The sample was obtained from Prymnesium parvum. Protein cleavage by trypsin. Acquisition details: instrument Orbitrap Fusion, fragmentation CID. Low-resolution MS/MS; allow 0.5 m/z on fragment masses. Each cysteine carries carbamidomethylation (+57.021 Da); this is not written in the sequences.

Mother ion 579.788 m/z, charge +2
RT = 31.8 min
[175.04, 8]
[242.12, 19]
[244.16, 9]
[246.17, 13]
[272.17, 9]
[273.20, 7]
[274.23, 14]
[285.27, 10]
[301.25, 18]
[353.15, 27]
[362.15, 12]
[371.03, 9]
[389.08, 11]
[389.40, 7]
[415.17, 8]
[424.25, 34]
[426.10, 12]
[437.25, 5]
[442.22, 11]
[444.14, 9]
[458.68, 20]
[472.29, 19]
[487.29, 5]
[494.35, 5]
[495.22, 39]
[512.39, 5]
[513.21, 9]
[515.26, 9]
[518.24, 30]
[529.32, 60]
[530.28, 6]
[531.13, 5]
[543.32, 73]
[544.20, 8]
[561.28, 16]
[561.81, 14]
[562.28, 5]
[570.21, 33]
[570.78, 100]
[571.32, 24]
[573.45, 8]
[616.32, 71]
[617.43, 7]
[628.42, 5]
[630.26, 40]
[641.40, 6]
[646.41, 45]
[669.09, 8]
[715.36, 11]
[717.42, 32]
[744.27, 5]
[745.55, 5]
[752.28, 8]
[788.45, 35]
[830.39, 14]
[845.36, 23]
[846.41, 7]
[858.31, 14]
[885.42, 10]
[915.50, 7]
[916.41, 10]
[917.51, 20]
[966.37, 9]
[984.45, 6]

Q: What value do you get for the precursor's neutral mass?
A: 1157.561 Da, the result of (m/z minus 1.00728) times 2.

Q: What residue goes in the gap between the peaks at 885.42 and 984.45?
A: Measured gap 99.03 versus residue mass 99.07: a match to valine (V).

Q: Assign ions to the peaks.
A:
* 570.78 = precursor-18^2+
* 646.41 = y5
* 495.22 = b5-18
* 788.45 = y7
* 424.25 = b4-18
* 717.42 = y6
* 518.24 = y4
* 353.15 = b3-18
* 458.68 = y8^2+
* 274.23 = y2
* 442.22 = b4
* 916.41 = y8
* 885.42 = b8
* 515.26 = y9^2+
* 513.21 = b5
* 175.04 = y1
* 752.28 = b7-18
* 389.40 = y3
* 641.40 = b6
* 984.45 = b9
* 628.42 = y5-18

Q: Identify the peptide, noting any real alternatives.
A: ELQAAQEDVR, almost certain

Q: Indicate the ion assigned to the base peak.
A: Ion: precursor-18^2+. m/z: 570.78. Corresponds to the whole peptide after loss of water.

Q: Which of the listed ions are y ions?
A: y1, y2, y3, y4, y5, y6, y7, y8 and y9.

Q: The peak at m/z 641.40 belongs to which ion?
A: m/z: 641.40 | Ion: b6 | Description: the first 6 residues (ELQAAQ), charge 1+